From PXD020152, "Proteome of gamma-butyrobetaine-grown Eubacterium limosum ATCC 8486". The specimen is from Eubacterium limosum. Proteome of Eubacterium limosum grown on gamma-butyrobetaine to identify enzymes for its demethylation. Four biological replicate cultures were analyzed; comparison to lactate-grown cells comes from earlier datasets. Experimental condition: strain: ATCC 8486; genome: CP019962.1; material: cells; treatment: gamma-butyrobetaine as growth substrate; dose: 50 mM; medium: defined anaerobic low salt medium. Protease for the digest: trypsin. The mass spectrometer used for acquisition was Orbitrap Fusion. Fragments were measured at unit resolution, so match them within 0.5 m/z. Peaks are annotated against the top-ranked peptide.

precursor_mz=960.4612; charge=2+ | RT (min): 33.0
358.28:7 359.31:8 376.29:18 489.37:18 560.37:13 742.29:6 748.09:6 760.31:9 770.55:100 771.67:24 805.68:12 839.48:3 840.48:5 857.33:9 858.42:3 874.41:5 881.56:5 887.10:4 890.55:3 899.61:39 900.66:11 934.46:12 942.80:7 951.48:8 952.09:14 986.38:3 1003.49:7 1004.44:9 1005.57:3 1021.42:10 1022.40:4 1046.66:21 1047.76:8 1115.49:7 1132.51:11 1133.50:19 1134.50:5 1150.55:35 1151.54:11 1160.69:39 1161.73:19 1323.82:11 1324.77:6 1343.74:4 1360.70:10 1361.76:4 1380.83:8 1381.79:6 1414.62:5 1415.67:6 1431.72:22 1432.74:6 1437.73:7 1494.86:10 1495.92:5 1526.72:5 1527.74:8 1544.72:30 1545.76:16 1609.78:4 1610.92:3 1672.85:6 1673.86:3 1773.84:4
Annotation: 376.29 [y(3) +QTK], 489.37 [y(4) +I], 560.37 [y(5) +A], 770.55 [y(7) +PL], 899.61 [y(8) +E], 1046.66 [y(9) +F], 1160.69 [y(10) +N], 1323.82 [y(11) +Y], 1380.83 [y(12) +G], 1437.73 [y(13) +G], 1494.86 [y(14) +G], 748.09 [y(14)(2+)], 1609.78 [y(15) +D], 805.68 [y(15)(2+)], 887.10 [y(16)(2+) +Y], 760.31 [b(7)], 874.41 [b(8) +N], 1021.42 [b(9) +F], 1150.55 [b(10) +E], 1360.70 [b(12) +PL], 1431.72 [b(13) +A], 1544.72 [b(14) +I], 1672.85 [b(15) +Q], 1773.84 [b(16) +T], 358.28 [y(3)-H2O], 359.31 [y(3)-NH3], 881.56 [y(8)-H2O], 742.29 [b(7)-H2O], 857.33 [b(8)-NH3], 1003.49 [b(9)-H2O], 1004.44 [b(9)-NH3], 1132.51 [b(10)-H2O], 1133.50 [b(10)-NH3], 1343.74 [b(12)-NH3], 1414.62 [b(13)-NH3], 1526.72 [b(14)-H2O], 1527.74 [b(14)-NH3], 951.48 [precursor-H2O(2+)], 771.67 [y(7) 13C], 858.42 [b(8)-NH3 13C], 900.66 [y(8) 13C], 1005.57 [b(9)-NH3 13C], 1022.40 [b(9) 13C], 1047.76 [y(9) 13C], 1134.50 [b(10)-NH3 13C], 1151.54 [b(10) 13C], 1161.73 [y(10) 13C], 1324.77 [y(11) 13C], 1361.76 [b(12) 13C], 1381.79 [y(12) 13C], 1432.74 [b(13) 13C], 1495.92 [y(14) 13C], 1545.76 [b(14) 13C], 1610.92 [y(15) 13C], 1673.86 [b(15) 13C]
Interpretation: FYDGGGYNFEPLAIQTK
Reliability: 99%
PTMs: none
Calculated monoisotopic mass: 1918.9101 Da
Cleavages seen: 15 of 16
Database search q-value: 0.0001
Neutral mass: 1918.908 Da
Residues the ladder does not order: P11-L12